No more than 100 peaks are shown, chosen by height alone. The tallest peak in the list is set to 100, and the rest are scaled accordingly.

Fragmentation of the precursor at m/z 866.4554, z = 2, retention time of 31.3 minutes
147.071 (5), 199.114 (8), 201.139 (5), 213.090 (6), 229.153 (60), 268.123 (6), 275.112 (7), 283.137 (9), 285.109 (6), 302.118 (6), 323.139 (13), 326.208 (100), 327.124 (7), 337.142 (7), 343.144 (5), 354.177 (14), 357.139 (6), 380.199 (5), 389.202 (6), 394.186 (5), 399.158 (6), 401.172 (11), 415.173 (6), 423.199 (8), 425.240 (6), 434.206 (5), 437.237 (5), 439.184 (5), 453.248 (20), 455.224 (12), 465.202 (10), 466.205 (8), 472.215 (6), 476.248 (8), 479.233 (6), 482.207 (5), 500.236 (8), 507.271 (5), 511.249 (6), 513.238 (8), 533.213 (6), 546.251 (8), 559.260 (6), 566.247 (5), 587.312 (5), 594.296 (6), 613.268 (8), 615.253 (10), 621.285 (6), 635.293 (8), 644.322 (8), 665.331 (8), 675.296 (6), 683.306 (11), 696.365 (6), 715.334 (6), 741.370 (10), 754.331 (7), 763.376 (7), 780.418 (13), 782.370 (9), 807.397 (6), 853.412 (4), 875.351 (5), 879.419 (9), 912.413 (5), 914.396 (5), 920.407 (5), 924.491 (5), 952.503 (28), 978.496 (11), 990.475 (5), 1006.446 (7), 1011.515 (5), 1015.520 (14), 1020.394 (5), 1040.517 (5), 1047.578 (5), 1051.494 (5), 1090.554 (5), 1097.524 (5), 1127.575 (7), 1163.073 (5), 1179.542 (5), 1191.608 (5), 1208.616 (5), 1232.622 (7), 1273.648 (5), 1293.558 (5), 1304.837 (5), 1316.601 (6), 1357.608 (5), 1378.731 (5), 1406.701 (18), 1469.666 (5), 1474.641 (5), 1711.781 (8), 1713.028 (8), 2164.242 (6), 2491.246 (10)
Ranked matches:
- VAAEEPNAAVPDEIPPL [90%]
Modifications: none
Formula: C77H122N18O27
Monoisotopic mass: 1730.8727 Da
Precursor mass error: +13.6 ppm
Bond coverage: 7 of 16
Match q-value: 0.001
Precursor neutral mass: 1730.896 Da
Residues the ladder does not order: V1-E5, P6-A8, P11-E13, P16-L17
Annotated peaks: 229.153 [y2], 283.137 [internal PNA], 326.208 [y3], 354.177 [internal PNAA], 401.172 [internal AAEE], 437.237 [internal EIPP], 453.248 [internal PNAAV], 482.207 [b5-H2O], 500.236 [b5], 665.331 [y6-H2O], 780.418 [y7], 782.370 [b8], 853.412 [b9], 924.491 [a10], 952.503 [b10], 1232.622 [y12], 1293.558 [b13], 1406.701 [b14]

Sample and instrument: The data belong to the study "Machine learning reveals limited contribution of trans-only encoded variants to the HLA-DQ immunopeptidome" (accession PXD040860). The sample analysed here came from Homo sapiens. Digestion protocol: none (no protease). Mass spectrometer: TripleTOF 5600.